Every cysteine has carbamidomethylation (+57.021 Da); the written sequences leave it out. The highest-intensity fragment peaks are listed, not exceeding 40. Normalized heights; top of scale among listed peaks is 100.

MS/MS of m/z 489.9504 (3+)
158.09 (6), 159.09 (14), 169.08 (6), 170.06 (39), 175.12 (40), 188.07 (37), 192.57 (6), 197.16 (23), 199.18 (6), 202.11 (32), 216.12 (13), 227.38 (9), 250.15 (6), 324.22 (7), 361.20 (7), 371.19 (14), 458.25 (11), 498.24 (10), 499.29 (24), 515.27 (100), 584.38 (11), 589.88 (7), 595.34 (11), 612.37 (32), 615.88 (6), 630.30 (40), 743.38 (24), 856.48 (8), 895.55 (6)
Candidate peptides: {"KLEQLLLDGPWR": "99%"}
Formula: C68H110N18O18; Calculated monoisotopic mass: 1466.8245 Da; Error: +3.3 ppm; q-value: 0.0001; Protein: Serine/threonine-protein kinase MRCK beta (Cdc42bpb, Q7TT50); Position in protein: 9-20; Protein's organism: Mus musculus; Measured neutral mass: 1466.829 Da; Residues whose order the peaks leave open: K1-Q4
Annotated peaks:
- y1-17, 158.09
- W immonium, 159.09
- y1, 175.12
- y2, 361.20
- internal LEQ, 371.19
- y3, 458.25
- y4-17, 498.24
- b4, 499.29
- y4, 515.27
- a5, 584.38
- b5-17, 595.34
- b5, 612.37
- y5, 630.30
- y6, 743.38

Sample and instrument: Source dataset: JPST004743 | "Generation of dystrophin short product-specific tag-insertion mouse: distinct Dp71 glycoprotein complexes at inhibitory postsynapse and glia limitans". Taxon: Mus musculus. The proteins were cleaved with trypsin. Instrument: Q Exactive (fragmentation by HCD).